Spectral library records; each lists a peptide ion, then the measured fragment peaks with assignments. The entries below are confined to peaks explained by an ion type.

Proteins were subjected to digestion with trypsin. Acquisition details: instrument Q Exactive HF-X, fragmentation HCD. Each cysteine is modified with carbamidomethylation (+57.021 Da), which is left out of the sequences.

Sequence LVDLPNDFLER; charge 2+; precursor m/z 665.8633
mz[120.083]=12 [F immonium] mz[175.121]=74 [y1] mz[185.167]=582 [a2] mz[201.126]=68 [int DL-CO] mz[212.106]=14 [int PN]
mz[213.163]=273 [b2] mz[215.106]=17 [int VD] mz[229.121]=23 [int DL] mz[304.164]=18 [y2] mz[327.135]=19 [int PND]
mz[328.191]=775 [b3] mz[413.282]=83 [a4] mz[417.251]=18 [y3] mz[425.245]=13 [int VDLP] mz[437.216]=13 [y7-NH3^2]
mz[441.277]=20 [b4] mz[445.727]=152 [y7^2] mz[502.269]=32 [y8^2] mz[564.322]=117 [y4] mz[679.352]=31 [y5]
mz[793.392]=58 [y6] mz[873.425]=28 [y7-NH3] mz[890.448]=999 [y7] mz[1003.532]=147 [y8] mz[1100.549]=10 [y9-H2O]
mz[1101.544]=19 [y9-NH3] mz[1118.562]=479 [y9] mz[1217.629]=32 [y10]
Probability: 0.99

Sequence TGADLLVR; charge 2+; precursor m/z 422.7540
mz[101.073]=84 [int GA-CO] mz[129.068]=59 [int GA] mz[131.083]=385 [a2] mz[141.068]=56 [b2-H2O] mz[158.095]=50 [y1-NH3]
mz[159.079]=870 [b2] mz[175.121]=434 [y1] mz[201.126]=155 [int DL-CO] mz[212.107]=60 [b3-H2O] mz[229.121]=113 [int DL]
mz[230.117]=137 [b3] mz[244.095]=59 [int GAD] mz[257.162]=67 [y2-NH3] mz[274.191]=155 [y2] mz[300.160]=48 [int ADL]
mz[327.134]=54 [b4-H2O] mz[345.144]=103 [b4] mz[387.276]=359 [y3] mz[500.362]=562 [y4] mz[615.387]=999 [y5]
mz[686.428]=597 [y6] mz[743.450]=703 [y7]
Probability: 0.99

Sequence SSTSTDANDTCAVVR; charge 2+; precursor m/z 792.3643
mz[147.079]=78 [a2] mz[161.094]=92 [int ST-CO] mz[171.079]=263 [int ST-H2O] mz[175.074]=211 [b2] mz[175.122]=395 [y1]
mz[189.089]=198 [int ST] mz[217.085]=65 [int TD] mz[258.112]=691 [b3-H2O] mz[274.191]=494 [y2] mz[276.123]=128 [b3]
mz[286.107]=46 [int STD-H2O] mz[304.119]=77 [int STD] mz[345.145]=360 [b4-H2O] mz[363.156]=54 [b4] mz[373.261]=212 [y3]
mz[375.155]=60 [int STDA] mz[405.167]=84 [int TSTD] mz[444.299]=210 [y4] mz[446.194]=105 [b5-H2O] mz[561.218]=79 [b6-H2O]
mz[579.238]=90 [b6] mz[602.284]=82 [y11-H2O^2] mz[604.332]=263 [y5] mz[611.286]=48 [y11^2] mz[632.260]=69 [b7-H2O]
mz[654.806]=60 [y12^2] mz[696.325]=107 [y13-H2O^2] mz[705.383]=568 [y6] mz[783.351]=47 [precursor-H2O^2] mz[802.397]=57 [y7-H2O]
mz[820.410]=548 [y7] mz[917.427]=77 [y8-NH3] mz[934.455]=961 [y8] mz[988.465]=48 [y9-NH3] mz[1005.493]=813 [y9]
mz[1103.498]=79 [y10-NH3] mz[1120.521]=999 [y10] mz[1221.569]=636 [y11] mz[1291.577]=48 [y12-NH3] mz[1308.603]=390 [y12]
Probability: 0.99

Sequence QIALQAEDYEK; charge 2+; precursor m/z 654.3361
mz[101.073]=218 [a1] mz[129.104]=784 [y1-H2O] mz[130.088]=238 [y1-NH3] mz[136.078]=588 [Y immonium] mz[147.115]=457 [y1]
mz[157.136]=490 [int IA-CO] mz[185.131]=250 [int IA] mz[214.158]=999 [a2] mz[224.142]=204 [b2-H2O] mz[225.125]=100 [b2-NH3]
mz[242.153]=427 [b2] mz[258.147]=242 [y2-H2O] mz[276.157]=129 [y2] mz[295.181]=211 [b3-H2O] mz[296.163]=197 [b3-NH3]
mz[313.191]=281 [b3] mz[408.268]=86 [b4-H2O] mz[409.250]=117 [b4-NH3] mz[432.695]=81 [y7-H2O^2] mz[439.225]=247 [y3]
mz[536.328]=82 [b5-H2O] mz[554.253]=197 [y4] mz[645.333]=812 [precursor-H2O^2] mz[683.295]=188 [y5] mz[754.335]=630 [y6]
mz[851.436]=151 [b8-H2O] mz[864.384]=118 [y7-H2O] mz[865.370]=374 [y7-NH3] mz[882.396]=362 [y7] mz[995.481]=297 [y8]
mz[1014.511]=98 [b9-H2O] mz[1066.519]=769 [y9]
Probability: 0.99